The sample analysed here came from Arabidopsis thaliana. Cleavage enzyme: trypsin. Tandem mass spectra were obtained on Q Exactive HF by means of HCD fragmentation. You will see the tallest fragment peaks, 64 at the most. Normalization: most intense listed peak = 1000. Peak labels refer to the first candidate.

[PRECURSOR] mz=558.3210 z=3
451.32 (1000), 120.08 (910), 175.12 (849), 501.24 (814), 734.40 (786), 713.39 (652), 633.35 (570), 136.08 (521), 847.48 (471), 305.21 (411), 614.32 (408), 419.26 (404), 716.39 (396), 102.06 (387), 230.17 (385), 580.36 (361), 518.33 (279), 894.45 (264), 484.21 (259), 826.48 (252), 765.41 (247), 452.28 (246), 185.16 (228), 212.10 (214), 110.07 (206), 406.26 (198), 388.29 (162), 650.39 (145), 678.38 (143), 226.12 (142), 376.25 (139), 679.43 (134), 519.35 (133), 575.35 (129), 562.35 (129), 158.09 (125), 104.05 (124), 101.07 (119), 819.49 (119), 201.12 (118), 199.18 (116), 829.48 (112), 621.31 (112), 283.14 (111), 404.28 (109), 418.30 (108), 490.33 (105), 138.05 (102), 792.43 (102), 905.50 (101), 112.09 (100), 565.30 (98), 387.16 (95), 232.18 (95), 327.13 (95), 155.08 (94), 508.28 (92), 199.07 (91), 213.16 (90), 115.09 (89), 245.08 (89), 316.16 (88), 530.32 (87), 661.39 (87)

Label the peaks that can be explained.
175.12 → y(1)
501.24 → y(4)
614.32 → y(5)
713.39 → y(6)
826.48 → y(7)
419.26 → b(1)
518.33 → b(2)
633.35 → b(3)
734.40 → b(4)
847.48 → b(5)
158.09 → y(1)-NH3
387.16 → y(3)-NH3
484.21 → y(4)-NH3
716.39 → b(4)-H2O
829.48 → b(5)-H2O
490.33 → a(2)
819.49 → a(5)
185.16 → IV-CO internal
212.10 → PN internal
213.16 → IV internal
327.13 → PND internal
112.09 → Imm-R-NH3
305.21 → tag ion

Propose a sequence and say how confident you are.
[TMTpro]-NVDTLIVIPNDR
Probability correct: 0.99
Next best: -

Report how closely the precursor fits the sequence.
Theoretical m/z = 558.3233, thus error = -4.1 ppm.

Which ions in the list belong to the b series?
b1, b2, b3, b4 and b5.